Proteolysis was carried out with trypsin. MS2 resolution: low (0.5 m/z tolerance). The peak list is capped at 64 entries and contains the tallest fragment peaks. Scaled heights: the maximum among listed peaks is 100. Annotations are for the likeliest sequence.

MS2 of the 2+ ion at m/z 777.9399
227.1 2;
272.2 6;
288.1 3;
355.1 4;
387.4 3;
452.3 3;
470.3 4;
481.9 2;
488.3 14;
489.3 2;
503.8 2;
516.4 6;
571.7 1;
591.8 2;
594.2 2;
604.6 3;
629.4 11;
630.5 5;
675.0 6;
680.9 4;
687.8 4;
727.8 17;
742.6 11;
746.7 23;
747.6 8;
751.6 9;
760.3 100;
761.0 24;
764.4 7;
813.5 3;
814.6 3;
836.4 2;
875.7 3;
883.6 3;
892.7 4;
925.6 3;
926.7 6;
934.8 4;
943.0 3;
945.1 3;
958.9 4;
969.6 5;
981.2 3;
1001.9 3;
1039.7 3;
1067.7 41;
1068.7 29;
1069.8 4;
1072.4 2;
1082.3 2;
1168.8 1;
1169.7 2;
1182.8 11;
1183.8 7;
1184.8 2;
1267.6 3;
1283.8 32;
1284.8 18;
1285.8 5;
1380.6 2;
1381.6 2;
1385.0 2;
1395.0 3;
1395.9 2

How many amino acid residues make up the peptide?
The peptide has 13 residues.

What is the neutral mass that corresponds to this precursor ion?
Multiplying (m/z − 1.00728) by 2 gives a neutral mass of 1553.865 Da.

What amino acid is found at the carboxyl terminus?
Arginine, i.e. R.

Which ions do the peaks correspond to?
ion	m/z
y2	288.1
y3	387.4
y4	516.4
y5	629.4
y6	742.6
y9	1067.7
y10	1182.8
y11	1283.8
b2	272.2
b4	488.3
b7	813.5
b8	926.7
b9	1039.7
b10	1168.8
b11	1267.6
b4-H2O	470.3
b4 isotope	489.3
y5 isotope	630.5
y9 isotope	1068.7
y10 isotope	1183.8
y11 isotope	1284.8

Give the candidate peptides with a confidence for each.
(cam)-LTTDPDLILEVLR [85%]